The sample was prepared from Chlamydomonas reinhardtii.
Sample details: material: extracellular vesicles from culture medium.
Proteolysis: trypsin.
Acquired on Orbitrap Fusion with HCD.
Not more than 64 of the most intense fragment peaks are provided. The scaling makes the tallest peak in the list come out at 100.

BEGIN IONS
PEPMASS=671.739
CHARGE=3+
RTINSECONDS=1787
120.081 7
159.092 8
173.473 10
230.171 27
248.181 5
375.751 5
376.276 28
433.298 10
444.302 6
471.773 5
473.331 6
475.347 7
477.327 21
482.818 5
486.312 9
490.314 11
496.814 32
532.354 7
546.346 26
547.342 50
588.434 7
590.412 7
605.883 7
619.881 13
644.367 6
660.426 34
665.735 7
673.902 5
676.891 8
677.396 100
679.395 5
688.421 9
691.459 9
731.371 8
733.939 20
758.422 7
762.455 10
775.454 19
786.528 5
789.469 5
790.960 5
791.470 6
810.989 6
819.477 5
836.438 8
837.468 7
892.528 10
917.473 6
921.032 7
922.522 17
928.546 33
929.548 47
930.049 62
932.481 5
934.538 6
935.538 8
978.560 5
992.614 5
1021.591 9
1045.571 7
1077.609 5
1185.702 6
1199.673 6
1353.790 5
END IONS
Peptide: [TMT6plex]-YK[TMT6plex]IEVFDLGGGK[TMT6plex]
Certainty: 99%
Mods: a TMT 6/10/11-plex tag on the N-terminus, a TMT 6/10/11-plex tag on K2 and a TMT 6/10/11-plex tag on K12; Calculated monoisotopic mass: 2012.1915 Da; Matched intensity: 52%; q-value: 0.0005; Observed mass: 2012.195 Da
Peak identities:
b7^2 677.396
y4 547.342
y5 660.426
b4^2 496.814
y1 376.276
tag ion 230.171
b5^2 546.346
b8^2 733.939
y6 775.454
y7 922.522
b6^2 619.881
y2 433.298
b9^2 762.455
y8 1021.591
imm. F 120.081
prec-H2O^3 665.735
y6-NH3 758.422
y11^2 810.989
b11^2 819.477
b2^2 375.751
b7 1353.790
b10^2 790.960
b4 992.614